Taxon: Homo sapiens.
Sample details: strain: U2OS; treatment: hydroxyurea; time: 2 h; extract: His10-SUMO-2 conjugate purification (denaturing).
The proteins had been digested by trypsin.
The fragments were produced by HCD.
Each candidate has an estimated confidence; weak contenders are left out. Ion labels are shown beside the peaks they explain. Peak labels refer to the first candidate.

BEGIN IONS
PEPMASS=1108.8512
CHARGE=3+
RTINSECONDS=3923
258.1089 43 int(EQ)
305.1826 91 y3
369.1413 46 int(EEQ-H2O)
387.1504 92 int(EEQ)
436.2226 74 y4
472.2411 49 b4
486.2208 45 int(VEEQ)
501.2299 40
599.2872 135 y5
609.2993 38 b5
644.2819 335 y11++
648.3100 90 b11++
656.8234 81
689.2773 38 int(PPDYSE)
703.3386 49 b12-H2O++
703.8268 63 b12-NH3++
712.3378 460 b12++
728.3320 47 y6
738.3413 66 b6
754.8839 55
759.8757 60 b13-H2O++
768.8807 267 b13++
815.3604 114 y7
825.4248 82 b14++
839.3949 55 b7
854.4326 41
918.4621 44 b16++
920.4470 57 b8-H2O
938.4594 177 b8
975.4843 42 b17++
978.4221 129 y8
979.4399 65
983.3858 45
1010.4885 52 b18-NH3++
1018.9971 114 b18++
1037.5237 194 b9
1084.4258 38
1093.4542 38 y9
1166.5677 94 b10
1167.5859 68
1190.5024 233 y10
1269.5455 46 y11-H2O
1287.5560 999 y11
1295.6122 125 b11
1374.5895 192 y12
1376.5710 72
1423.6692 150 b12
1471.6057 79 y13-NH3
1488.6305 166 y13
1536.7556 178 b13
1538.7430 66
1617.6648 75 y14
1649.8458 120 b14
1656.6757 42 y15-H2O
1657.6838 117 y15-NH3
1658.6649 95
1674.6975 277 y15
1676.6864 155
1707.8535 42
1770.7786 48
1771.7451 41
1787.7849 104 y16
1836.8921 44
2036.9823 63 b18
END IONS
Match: KDIDHETVVEEQIIGENSPPDYSEYMTGK picked at isotope +1, probability 90%
PTMs: none
Bond coverage: 23 of 28
Species: Homo sapiens
Residues the ladder does not order: K1-D4, T27-K29